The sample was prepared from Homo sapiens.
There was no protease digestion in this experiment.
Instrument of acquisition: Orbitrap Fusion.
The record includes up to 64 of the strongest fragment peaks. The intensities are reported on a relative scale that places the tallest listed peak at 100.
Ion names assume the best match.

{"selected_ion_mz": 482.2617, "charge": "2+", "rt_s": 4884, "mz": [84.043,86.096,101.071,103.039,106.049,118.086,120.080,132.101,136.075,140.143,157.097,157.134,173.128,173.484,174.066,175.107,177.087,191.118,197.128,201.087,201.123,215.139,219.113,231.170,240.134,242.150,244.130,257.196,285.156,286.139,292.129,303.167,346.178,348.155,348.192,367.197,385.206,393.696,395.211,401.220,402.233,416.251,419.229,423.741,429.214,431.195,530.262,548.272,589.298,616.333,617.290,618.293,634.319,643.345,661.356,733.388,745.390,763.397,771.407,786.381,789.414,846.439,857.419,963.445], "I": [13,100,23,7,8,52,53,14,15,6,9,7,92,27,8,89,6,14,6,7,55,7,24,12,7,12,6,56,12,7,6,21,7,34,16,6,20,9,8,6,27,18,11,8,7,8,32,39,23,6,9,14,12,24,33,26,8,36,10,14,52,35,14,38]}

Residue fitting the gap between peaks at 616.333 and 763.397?
The peaks are 147.064 apart, matching phenylalanine (F) with residue mass 147.068.

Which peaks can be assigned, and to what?
y_1 at 118.09; y_2 at 175.11; y_3 at 303.17; y_4 at 416.25; y_6 at 616.33; y_7 at 763.40; b_2 at 201.12; b_3 at 348.19; b_4 at 419.23; b_5 at 548.27; b_6 at 661.36; b_7 at 789.41; b_8 at 846.44; y_2-H2O at 157.10; y_3-H2O at 285.16; y_3-NH3 at 286.14; y_7-H2O at 745.39; b_4-H2O at 401.22; b_5-H2O at 530.26; b_6-H2O at 643.35; b_7-H2O at 771.41; a_2 at 173.13; int FA-CO at 191.12; int AE at 201.09; int FA at 219.11; int IQ at 242.15; int FAE at 348.16; imm L/I at 86.10; imm Q at 101.07; imm F at 120.08

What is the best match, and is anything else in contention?
TVFAEIQGV (confidence 99%)

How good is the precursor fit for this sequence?
Expected m/z 482.2609; deviation +1.6 ppm.

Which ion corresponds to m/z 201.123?
The ion observed at m/z 201.123 is b_2. It represents the first 2 residues (TV), charge 1+.